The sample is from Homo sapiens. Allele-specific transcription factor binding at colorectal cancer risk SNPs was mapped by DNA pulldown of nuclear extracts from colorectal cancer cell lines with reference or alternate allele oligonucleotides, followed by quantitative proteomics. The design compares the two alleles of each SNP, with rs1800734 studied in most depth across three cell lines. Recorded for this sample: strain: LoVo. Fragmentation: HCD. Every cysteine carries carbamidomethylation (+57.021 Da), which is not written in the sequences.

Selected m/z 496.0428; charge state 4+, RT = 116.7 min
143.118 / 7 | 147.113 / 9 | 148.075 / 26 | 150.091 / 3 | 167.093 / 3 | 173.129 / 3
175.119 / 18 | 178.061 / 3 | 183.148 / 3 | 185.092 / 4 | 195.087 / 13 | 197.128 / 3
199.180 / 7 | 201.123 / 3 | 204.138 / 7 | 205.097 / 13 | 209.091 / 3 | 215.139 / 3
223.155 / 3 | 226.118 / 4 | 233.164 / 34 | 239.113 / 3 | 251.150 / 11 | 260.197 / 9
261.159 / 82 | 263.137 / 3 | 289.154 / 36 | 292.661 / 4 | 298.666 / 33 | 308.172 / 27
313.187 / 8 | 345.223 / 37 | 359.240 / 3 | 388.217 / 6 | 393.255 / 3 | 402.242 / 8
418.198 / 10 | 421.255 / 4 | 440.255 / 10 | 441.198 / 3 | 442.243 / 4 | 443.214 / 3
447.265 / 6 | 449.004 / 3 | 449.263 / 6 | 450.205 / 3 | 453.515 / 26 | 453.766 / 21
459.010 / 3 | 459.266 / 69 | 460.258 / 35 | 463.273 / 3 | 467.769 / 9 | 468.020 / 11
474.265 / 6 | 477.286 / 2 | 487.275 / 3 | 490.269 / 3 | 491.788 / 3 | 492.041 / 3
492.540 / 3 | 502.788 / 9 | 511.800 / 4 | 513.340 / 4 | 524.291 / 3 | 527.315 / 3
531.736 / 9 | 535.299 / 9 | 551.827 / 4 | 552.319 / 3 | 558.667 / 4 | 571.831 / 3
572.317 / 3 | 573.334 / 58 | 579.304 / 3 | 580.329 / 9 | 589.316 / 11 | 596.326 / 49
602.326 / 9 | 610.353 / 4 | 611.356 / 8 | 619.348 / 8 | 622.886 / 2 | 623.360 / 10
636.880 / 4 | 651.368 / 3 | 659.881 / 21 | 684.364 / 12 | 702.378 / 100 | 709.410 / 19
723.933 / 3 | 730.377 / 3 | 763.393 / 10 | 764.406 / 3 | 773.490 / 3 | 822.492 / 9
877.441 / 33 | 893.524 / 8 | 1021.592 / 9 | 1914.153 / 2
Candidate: LGHLNKPSIQALIHGLNR (99%)
Error: +2.0 ppm; Matched intensity: 39%; Neutral mass: 1980.142 Da
What each peak is:
143.118 a2
175.119 y1
298.666 y5(2+)
308.172 b3
313.187 internal-KPS
402.242 y3
421.255 b4
440.255 y12(3+)
442.243 y4-17
447.265 y8(2+)
453.515 y16(4+)
453.766 y16(4+) iso1
459.266 y4
467.769 y17(4+)
468.020 y17(4+) iso1
491.788 p-17(4+)
492.041 p-17(4+) iso1
502.788 y9-17(2+)
527.315 b15(3+)
535.299 b5
558.667 y15(3+)
579.304 y5-17
580.329 b11(2+)
596.326 y5
610.353 internal-PSIQAL
611.356 y11(2+)
623.360 y17(3+)
636.880 b12(2+)
651.368 y12-17(2+)
659.881 y12(2+)
709.410 y6
723.933 y13(2+)
822.492 y7
893.524 y8
1021.592 y9